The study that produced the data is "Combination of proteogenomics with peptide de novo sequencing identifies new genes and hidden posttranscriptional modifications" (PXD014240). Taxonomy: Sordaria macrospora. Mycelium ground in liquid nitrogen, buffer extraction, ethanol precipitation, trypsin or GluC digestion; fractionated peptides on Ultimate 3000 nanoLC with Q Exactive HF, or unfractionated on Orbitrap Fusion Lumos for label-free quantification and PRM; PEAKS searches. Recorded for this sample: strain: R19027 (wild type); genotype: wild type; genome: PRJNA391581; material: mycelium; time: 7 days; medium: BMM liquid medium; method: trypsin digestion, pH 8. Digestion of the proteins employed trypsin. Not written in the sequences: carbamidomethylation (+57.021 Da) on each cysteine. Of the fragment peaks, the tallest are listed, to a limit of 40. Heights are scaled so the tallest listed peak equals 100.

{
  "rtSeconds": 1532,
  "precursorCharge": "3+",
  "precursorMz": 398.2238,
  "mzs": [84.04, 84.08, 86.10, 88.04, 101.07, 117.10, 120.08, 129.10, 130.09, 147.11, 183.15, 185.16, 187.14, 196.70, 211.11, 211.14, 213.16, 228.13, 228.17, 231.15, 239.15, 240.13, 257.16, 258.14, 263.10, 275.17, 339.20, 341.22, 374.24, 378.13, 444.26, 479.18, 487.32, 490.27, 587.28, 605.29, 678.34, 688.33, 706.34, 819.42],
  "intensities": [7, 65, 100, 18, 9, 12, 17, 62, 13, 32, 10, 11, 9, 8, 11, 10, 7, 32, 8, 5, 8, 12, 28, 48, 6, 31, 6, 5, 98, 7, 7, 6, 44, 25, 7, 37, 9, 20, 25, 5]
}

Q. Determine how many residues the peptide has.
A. It has 10 residues.

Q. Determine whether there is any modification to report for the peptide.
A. No reportable modification.

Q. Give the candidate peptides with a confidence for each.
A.
1) KVFDDTLVQK, very strong, 99%

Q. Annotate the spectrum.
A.
imm Q-NH3	84.04
imm K-NH3	84.08
imm L/I	86.10
imm D	88.04
imm Q	101.07
imm F	120.08
y1-H2O	129.10
y1-NH3	130.09
y1	147.11
LV-CO internal	185.16
b2-NH3	211.14
LV internal	213.16
VQ internal	228.13
b2	228.17
y2-H2O	257.16
y2-NH3	258.14
FD internal	263.10
y2	275.17
LVQ internal	341.22
y3	374.24
FDD internal	378.13
FDDT internal	479.18
y4	487.32
b4	490.27
b5-H2O	587.28
b5	605.29
a6	678.34
b6-H2O	688.33
b6	706.34
b7	819.42

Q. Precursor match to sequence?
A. The theoretical value, m/z 398.2239, yields a relative error of -0.3 ppm.